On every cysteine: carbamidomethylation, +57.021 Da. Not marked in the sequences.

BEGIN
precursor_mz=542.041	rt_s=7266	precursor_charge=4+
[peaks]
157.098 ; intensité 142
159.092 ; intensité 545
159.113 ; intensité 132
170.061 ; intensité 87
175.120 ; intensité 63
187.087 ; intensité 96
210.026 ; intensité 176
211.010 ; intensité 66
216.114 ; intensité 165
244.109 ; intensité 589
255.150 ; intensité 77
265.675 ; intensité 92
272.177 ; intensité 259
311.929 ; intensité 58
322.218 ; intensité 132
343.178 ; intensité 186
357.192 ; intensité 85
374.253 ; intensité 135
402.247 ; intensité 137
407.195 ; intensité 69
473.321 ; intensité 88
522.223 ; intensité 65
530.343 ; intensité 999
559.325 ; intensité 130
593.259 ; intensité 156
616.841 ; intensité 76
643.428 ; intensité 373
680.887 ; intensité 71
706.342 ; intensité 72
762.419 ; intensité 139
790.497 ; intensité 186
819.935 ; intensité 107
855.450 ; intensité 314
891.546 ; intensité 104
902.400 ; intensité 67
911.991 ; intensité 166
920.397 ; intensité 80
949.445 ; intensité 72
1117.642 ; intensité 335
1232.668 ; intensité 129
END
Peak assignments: 374.253 y3, 473.321 y4, 530.343 y5, 265.675 y5^2+, 643.428 y6, 322.218 y6^2+, 790.497 y7, 891.546 y8, 1117.642 y10, 559.325 y10^2+, 1232.668 y11, 616.841 y11^2+, 680.887 y12^2+, 762.419 y13^2+, 819.935 y14^2+, 855.450 y15^2+, 911.991 y16^2+, 157.098 b2, 343.178 b3, 216.114 int GW-CO, 244.109 int GW, 357.192 int GWI, 407.195 int DYK, 522.223 int DYKD, 159.092 immonium W
Possible sequences: {"VGWIADYKDPETFLGVARK": 0.99}
Mods: none
Calculated monoisotopic mass: 2164.1317 Da
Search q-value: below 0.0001
Observed mass: 2164.135 Da
Stretches of unproven order: V1-G2, P10-E11, A17-K19

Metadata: The protease here was trypsin. Measurements were performed with Q Exactive as the instrument.